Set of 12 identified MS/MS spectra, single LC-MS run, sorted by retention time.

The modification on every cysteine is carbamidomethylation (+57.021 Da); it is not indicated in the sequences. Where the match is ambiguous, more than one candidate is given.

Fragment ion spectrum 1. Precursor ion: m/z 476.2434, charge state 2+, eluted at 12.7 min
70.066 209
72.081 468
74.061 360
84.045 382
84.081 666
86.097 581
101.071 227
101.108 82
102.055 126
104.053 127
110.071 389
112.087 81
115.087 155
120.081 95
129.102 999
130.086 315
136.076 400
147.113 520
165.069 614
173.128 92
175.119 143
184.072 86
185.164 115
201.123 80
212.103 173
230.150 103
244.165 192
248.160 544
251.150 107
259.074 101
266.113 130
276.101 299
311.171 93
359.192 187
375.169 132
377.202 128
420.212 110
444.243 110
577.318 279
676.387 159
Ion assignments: 147.11: y1; 248.16: y2; 377.20: y3; 577.32: y5; 676.39: y6; 276.10: b2; 375.17: b3; 129.10: y1-H2O; 130.09: y1-NH3; 230.15: y2-H2O; 359.19: y3-H2O; 212.10: b2-CH4SO; 259.07: b2-NH3; 311.17: b3-CH4SO; 444.24: prec-CH4SO²⁺; 72.08: Imm-V; 74.06: Imm-T; 84.05: Imm-E-H2O; 84.08: Imm-K-NH3; 101.07: Imm-Q; 101.11: Imm-K; 102.06: Imm-E; 104.05: Imm-M
Suggested sequence: M(+15.99)QVTVETK [99%]

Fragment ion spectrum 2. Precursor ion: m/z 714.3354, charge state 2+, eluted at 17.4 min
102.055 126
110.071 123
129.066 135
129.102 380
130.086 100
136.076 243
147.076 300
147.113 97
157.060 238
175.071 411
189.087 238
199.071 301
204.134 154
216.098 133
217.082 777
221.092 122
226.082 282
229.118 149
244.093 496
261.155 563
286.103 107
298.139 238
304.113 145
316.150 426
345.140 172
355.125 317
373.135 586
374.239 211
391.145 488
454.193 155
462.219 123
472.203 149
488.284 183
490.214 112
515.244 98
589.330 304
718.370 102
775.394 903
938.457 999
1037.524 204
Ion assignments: 147.11: y1; 204.13: y2; 261.16: y3; 374.24: y4; 488.28: y5; 589.33: y6; 718.37: y7; 775.39: y8; 938.46: y9; 1037.52: y10; 175.07: b2; 391.15: b4; 490.21: b5; 129.10: y1-H2O; 130.09: y1-NH3; 157.06: b2-H2O; 244.09: b3-H2O; 373.14: b4-H2O; 472.20: b5-H2O; 147.08: a2; 462.22: a5; 189.09: internal-SE-CO; 199.07: internal-SE-H2O; 216.10: internal-TN; 217.08: internal-SE; 221.09: internal-YG; 229.12: internal-EV; 286.10: internal-SSE-H2O; 298.14: internal-SEV-H2O; 304.11: internal-SSE; 316.15: internal-SEV; 345.14: internal-ETN; 102.06: Imm-E; 136.08: Imm-Y
Suggested sequence: SSSEVYGETNIGGK [99%]

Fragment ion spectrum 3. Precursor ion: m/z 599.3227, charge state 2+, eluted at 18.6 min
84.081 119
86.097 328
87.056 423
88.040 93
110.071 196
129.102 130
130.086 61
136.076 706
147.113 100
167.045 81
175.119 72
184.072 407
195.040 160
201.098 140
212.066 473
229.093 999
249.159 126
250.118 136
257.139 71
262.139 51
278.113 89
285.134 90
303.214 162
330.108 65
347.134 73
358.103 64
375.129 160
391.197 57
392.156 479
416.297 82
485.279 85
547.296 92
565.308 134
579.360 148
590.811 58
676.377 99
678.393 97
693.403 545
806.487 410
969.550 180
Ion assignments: 147.11: y1; 303.21: y2; 416.30: y3; 579.36: y4; 693.40: y5; 806.49: y6; 969.55: y7; 485.28: y7²⁺; 229.09: b2; 392.16: b3; 129.10: y1-H2O; 130.09: y1-NH3; 676.38: y5-NH3; 212.07: b2-NH3; 375.13: b3-NH3; 87.06: a1; 201.10: a2; 590.81: prec-NH3²⁺; 250.12: internal-NY-CO; 278.11: internal-NY; 391.20: internal-NYI; 547.30: internal-NYIR; 84.08: Imm-K-NH3; 86.10: Imm-L/I; 136.08: Imm-Y
Suggested sequence: NNYINYIRK [99%]

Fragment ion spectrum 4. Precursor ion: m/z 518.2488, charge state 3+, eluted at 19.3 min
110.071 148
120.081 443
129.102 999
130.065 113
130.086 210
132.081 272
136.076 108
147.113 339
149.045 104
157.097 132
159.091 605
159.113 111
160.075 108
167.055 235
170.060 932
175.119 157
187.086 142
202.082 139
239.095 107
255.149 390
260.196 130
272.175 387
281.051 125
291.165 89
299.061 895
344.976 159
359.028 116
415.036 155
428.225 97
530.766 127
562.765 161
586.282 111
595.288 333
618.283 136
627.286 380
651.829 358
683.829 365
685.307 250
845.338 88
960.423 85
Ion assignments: 147.11: y1; 260.20: y2; 562.77: y9²⁺; 627.29: y10²⁺; 683.83: y11²⁺; 129.10: y1-H2O; 130.09: y1-NH3; 530.77: y9-CH4SO²⁺; 595.29: y10-CH4SO²⁺; 618.28: y10-H2O²⁺; 651.83: y11-CH4SO²⁺; 272.18: a2; 159.09: Imm-W
Suggested sequence: WIEDRTDTEM(+15.99)LK [90%]
Apparently also in the isolation window: GVNSGFFCPCHGSK, charge 3, m/z 518.56; its peaks: 157.10: b2; 291.17: y3; 428.23: y4; 685.31: y6; 845.34: y7

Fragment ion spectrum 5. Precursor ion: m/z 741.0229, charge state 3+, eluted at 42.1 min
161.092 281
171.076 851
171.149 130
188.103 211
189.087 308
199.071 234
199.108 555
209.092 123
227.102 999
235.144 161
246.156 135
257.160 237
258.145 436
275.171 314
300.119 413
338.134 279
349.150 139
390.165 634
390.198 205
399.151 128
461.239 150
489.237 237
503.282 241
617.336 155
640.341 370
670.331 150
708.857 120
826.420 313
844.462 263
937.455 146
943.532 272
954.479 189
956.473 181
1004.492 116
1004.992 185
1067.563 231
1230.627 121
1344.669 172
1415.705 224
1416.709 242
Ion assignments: 275.17: y2; 390.20: y3; 503.28: y4; 640.34: y5; 826.42: y6; 954.48: y7; 1067.56: y8; 1230.63: y9; 1344.67: y10; 1415.71: y11; 189.09: b2; 257.16: y2-H2O; 258.15: y2-NH3; 937.46: y7-NH3; 171.08: b2-H2O; 300.12: b3-H2O; 161.09: a2; 199.11: internal-EP-CO; 209.09: internal-EP-H2O; 227.10: internal-EP; 349.15: internal-ANY; 390.17: internal-PEY; 489.24: internal-PEYV; 1416.71: y11 13C
Suggested sequence: TSEPEYVANYLQWHLDQK [99%]

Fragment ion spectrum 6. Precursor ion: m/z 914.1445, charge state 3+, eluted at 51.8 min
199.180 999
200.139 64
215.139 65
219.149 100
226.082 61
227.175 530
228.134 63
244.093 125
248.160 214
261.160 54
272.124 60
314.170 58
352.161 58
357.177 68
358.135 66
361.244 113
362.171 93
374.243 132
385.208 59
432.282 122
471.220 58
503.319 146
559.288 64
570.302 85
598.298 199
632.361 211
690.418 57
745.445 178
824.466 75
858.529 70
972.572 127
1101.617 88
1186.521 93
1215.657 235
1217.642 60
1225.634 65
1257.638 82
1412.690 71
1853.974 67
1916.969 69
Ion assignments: 248.16: y2; 361.24: y3; 432.28: y4; 503.32: y5; 632.36: y6; 745.45: y7; 858.53: y8; 972.57: y9; 1101.62: y10; 1215.66: y11; 1916.97: y17; 1257.64: y22²⁺; 227.18: b2; 374.24: b3; 824.47: b7; 1412.69: b12; 1225.63: y22-CH4SO²⁺; 199.18: a2; 200.14: internal-NI-CO; 215.14: internal-IT; 226.08: internal-NE-H2O; 228.13: internal-NI; 244.09: internal-NE; 261.16: internal-IF; 272.12: internal-EAA; 314.17: internal-VDV; 352.16: internal-DVH; 357.18: internal-INE; 358.14: internal-NEN; 362.17: internal-FVD; 385.21: internal-IEAA; 471.22: internal-NINE
Suggested sequence: IIFVDVHPETM(+15.99)NINENLIEAAITK [99%]

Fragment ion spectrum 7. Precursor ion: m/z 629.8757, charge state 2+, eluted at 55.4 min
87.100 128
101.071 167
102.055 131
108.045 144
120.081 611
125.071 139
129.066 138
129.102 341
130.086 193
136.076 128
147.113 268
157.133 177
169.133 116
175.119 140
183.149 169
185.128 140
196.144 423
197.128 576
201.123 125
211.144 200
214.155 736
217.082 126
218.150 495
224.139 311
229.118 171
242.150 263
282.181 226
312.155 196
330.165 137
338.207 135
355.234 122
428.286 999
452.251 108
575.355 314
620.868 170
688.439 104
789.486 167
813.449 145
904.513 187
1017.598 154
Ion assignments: 147.11: y1; 218.15: y2; 428.29: y4; 575.36: y5; 688.44: y6; 789.49: y7; 904.51: y8; 1017.60: y9; 242.15: b2; 355.23: b3; 129.10: y1-H2O; 130.09: y1-NH3; 201.12: y2-NH3; 224.14: b2-H2O; 338.21: b3-NH3; 452.25: b4-H2O; 813.45: b7-H2O; 101.07: a1; 214.16: a2; 620.87: prec-H2O²⁺; 157.13: internal-LA-CO; 183.15: internal-PL-CO; 185.13: internal-LA; 211.14: internal-PL; 217.08: internal-DT; 229.12: internal-LD; 282.18: internal-PLA; 312.16: internal-LDT-H2O; 330.17: internal-LDT; 120.08: Imm-F
Suggested sequence: QLLDTLFPLAK [99%]

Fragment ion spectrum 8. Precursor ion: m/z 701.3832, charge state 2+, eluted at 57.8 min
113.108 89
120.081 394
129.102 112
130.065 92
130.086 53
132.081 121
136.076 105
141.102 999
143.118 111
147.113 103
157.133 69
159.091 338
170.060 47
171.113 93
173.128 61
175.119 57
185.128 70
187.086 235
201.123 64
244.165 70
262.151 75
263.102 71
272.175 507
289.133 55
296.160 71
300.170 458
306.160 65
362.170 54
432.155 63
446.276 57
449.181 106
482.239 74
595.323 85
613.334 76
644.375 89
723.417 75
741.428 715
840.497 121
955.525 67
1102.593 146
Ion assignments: 147.11: y1; 446.28: y3; 644.38: y5; 741.43: y6; 840.50: y7; 955.53: y8; 1102.59: y9; 300.17: b2; 129.10: y1-H2O; 130.09: y1-NH3; 723.42: y6-H2O; 272.18: a2; 263.10: internal-FD; 296.16: internal-PPT; 362.17: internal-FDV; 449.18: internal-WFD; 482.24: internal-PPTW; 595.32: internal-PPTWL; 120.08: Imm-F; 159.09: Imm-W
Suggested sequence: IWFDVPPTWLK [98%]

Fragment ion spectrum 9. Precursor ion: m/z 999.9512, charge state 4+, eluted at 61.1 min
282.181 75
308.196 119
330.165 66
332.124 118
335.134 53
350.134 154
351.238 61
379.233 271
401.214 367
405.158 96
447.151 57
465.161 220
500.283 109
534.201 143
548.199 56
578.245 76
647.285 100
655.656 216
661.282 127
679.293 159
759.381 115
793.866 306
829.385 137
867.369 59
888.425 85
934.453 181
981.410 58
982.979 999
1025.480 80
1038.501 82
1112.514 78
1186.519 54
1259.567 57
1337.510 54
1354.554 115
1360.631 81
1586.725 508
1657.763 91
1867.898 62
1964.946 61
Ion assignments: 401.21: y3; 500.28: y4; 759.38: y6; 888.43: y7; 1025.48: y8; 1112.51: y9; 1360.63: y11; 1586.73: y13; 793.87: y13²⁺; 1657.76: y14; 829.39: y14²⁺; 1867.90: y16; 934.45: y16²⁺; 1964.95: y17; 982.98: y17²⁺; 655.66: y17³⁺; 350.13: b3; 465.16: b4; 578.25: b5; 679.29: b6; 1038.50: y18-NH3²⁺; 332.12: b3-H2O; 447.15: b4-H2O; 661.28: b6-H2O; 282.18: internal-PLA; 308.20: internal-PPL; 330.17: internal-DLT; 335.13: internal-GYN; 379.23: internal-PPLA; 405.16: internal-PFC; 534.20: internal-PFCE; 647.29: internal-PFCEL
Suggested sequence: DSFDLTPFCELGYNMNQPPLAPETFSHECVVPER [90%]

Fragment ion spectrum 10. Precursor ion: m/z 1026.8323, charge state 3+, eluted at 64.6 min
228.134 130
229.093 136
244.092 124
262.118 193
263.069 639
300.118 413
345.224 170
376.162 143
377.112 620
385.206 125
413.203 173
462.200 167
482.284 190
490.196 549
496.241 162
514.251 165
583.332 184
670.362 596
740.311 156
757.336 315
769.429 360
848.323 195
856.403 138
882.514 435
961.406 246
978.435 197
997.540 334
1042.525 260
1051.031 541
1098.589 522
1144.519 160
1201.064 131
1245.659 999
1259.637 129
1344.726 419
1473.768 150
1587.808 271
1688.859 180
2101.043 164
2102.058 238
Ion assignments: 345.22: y3; 482.28: y4; 583.33: y5; 670.36: y6; 769.43: y7; 882.51: y8; 997.54: y9; 1098.59: y10; 1245.66: y11; 1344.73: y12; 1473.77: y13; 1587.81: y14; 1688.86: y15; 2101.04: y19; 1051.03: y19²⁺; 263.07: b2; 377.11: b3; 490.20: b4; 978.44: b8; 1042.53: y19-NH3²⁺; 848.32: b7-NH3; 961.41: b8-NH3; 462.20: a4; 228.13: internal-NL; 229.09: internal-NN; 244.09: internal-NE; 262.12: internal-FN; 300.12: internal-PSD; 376.16: internal-FNN; 413.20: internal-IPSD; 514.25: internal-PSDLT; 2102.06: y19 13C
Suggested sequence: M(+15.99)DNLFNNIPSDLTNEVFTDLVSTHAVR [99%]

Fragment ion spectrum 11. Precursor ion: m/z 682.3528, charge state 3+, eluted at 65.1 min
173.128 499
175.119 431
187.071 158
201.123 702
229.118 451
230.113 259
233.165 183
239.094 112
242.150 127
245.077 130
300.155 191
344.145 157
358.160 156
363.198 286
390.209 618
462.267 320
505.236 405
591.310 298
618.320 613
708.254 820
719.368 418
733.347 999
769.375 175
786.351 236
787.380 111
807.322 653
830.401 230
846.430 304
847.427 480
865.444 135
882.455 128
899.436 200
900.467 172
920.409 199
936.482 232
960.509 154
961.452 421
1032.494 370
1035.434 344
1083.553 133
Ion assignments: 175.12: y1; 390.21: y3; 505.24: y4; 618.32: y5; 733.35: y6; 846.43: y7; 961.45: y8; 1032.49: y9; 201.12: b2; 787.38: b7; 900.47: b8; 769.38: b7-H2O; 882.46: b8-H2O; 173.13: a2; 187.07: internal-AD; 229.12: internal-LD; 230.11: internal-TQ; 242.15: internal-QL; 245.08: internal-DE; 300.16: internal-LAD; 344.15: internal-DID; 358.16: internal-LDE
Suggested sequence: SITQLDELLADIDLDSQR [99%]
Apparently also in the isolation window: FKIDDFVAFLQQEVSTR, charge 3, m/z 681.69; its peaks: 363.20: y3; 462.27: y4; 591.31: y5; 719.37: y6; 847.43: y7; 865.44: b7; 936.48: b8; 960.51: y8; 1083.55: b9

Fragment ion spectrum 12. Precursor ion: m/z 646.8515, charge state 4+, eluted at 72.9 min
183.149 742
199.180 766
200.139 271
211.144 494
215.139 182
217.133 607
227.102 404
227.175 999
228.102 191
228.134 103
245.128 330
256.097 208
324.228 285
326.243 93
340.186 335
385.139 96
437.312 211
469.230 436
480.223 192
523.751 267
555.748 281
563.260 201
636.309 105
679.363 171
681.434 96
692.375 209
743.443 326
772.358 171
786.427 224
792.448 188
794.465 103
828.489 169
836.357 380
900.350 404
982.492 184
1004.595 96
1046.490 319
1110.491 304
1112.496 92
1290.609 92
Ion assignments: 480.22: y4; 900.35: y8; 1110.49: y10; 555.75: y10²⁺; 227.18: b2; 326.24: b3; 794.47: b7; 1004.60: b9; 563.26: y5-CH4SO; 836.36: y8-CH4SO; 1046.49: y10-CH4SO; 523.75: y10-CH4SO²⁺; 1290.61: y12-CH4SO; 199.18: a2; 324.23: internal-PLI; 340.19: internal-PEI; 437.31: internal-PLIL; 469.23: internal-PEIE; 679.36: internal-PEIEPL; 681.43: internal-PLILPF
Suggested sequence: LIVPEIEPLILPFPISADM(+15.99)SAM(+15.99)R [90%]

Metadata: Taxon: Aliivibrio salmonicida LFI1238. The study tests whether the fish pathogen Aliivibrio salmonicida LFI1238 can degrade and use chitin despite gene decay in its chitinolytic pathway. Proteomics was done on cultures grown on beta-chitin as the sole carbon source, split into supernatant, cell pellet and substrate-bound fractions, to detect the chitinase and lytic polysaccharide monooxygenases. Experimental condition: strain: LFI1238; medium: minimal medium with 1% beta-chitin as sole carbon source; time: mid-exponential phase. Proteolytic enzyme: trypsin. Instrument used: Q Exactive. Fragmentation used: HCD.